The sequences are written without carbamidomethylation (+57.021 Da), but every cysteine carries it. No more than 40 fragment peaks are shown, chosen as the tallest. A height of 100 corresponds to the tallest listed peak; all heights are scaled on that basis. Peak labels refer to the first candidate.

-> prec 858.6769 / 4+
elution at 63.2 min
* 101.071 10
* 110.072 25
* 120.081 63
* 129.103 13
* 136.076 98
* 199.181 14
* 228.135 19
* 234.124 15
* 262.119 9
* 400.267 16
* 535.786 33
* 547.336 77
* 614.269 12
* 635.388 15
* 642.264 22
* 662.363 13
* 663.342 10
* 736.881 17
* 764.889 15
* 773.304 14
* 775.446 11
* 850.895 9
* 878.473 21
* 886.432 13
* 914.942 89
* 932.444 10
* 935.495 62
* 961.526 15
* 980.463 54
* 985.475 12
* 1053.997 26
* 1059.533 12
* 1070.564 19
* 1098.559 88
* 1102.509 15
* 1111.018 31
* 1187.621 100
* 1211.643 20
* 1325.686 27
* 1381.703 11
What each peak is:
m/z 1187.621: y9
m/z 136.076: imm Y
m/z 914.942: y15++
m/z 1098.559: b11
m/z 547.336: y4
m/z 120.081: imm F
m/z 935.495: b10
m/z 980.463: y16++
m/z 1111.018: y18++
m/z 1325.686: b13
m/z 1053.997: y17++
m/z 110.072: imm H
m/z 878.473: b9
m/z 1211.643: b12
m/z 1070.564: a11
m/z 228.135: int(LN)
m/z 736.881: b14++
m/z 400.267: y3
m/z 961.526: y7
m/z 764.889: y12++
m/z 635.388: b6
m/z 1102.509: y18-NH3++
m/z 234.124: int(NF-CO)
m/z 199.181: a2
m/z 662.363: y5
m/z 886.432: y14++
m/z 129.103: y1-H2O
m/z 1381.703: y11
m/z 775.446: y6
m/z 663.342: b13++
m/z 262.119: int(NF)
Top candidate: LITHGLGGEGYLNFMGNEFGHPEWLDFPRK - very high, 99%
Formula: C159H227N41O43S | Calculated monoisotopic mass: 3430.6557 Da | Precursor mass error: +6.6 ppm | Intensity explained: 88% | Protein match: 1,4-alpha-glucan-branching enzyme (GBE1, Q04446) | Taxon: Homo sapiens | Measured neutral mass: 3430.678 Da | Order not shown by the fragments: L1-L6, G7-E9, N17-E18, G20-H21, P22-E23, P28-K30

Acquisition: The sample analysed here came from Homo sapiens. Proteins were digested with trypsin. Peptides were fragmented with HCD.